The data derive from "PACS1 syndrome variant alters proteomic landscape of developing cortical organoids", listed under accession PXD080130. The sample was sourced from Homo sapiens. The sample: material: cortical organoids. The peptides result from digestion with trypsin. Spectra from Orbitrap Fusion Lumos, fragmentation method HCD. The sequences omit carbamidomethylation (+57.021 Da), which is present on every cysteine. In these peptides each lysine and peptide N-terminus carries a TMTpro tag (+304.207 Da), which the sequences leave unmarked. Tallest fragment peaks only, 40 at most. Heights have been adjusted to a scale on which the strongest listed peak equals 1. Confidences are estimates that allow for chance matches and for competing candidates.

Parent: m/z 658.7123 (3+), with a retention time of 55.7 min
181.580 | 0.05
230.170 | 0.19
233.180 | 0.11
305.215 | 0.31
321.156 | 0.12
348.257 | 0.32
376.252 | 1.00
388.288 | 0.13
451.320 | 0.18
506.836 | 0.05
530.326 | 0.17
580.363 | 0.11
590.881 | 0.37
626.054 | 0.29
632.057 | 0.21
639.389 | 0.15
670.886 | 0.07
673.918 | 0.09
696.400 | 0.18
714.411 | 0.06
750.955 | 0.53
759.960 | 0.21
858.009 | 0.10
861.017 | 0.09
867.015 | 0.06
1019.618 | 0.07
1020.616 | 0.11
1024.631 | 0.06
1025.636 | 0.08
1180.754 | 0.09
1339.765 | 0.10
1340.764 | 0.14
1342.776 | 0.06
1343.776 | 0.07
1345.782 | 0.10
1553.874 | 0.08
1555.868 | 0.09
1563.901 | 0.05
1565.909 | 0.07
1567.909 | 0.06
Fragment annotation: 451.320 -> y_1+ +K, 580.363 -> y_2+ +E, 506.836 -> y_3++ +K, 1180.754 -> y_5+ +PA, 590.881 -> y_5++, 376.252 -> b_1+ +A, 530.326 -> b_3+ +PG, 673.918 -> y_7-H3PO4++, 750.955 -> y_9-H3PO4++, 696.400 -> b_5-H3PO4+, 348.257 -> a_1+, 626.054 -> prec-H3PO4+++, 305.215 -> cleaved tag
Rank 1: APGPS[Phospho]PAKEK
Certainty: confident, 99%
PTMs: phosphorylation on S5 | Calculated monoisotopic mass: 1973.1169 Da | Mass error: -0.9 ppm | Bonds covered: 6 of 9 | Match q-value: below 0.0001 | Source protein: Ubiquitin carboxyl-terminal hydrolase 42 (USP42, Q9H9J4) | Organism: Homo sapiens | Precursor neutral mass: 1973.115 Da | Order taken from the database: P2-G3, P4-S5, P6-A7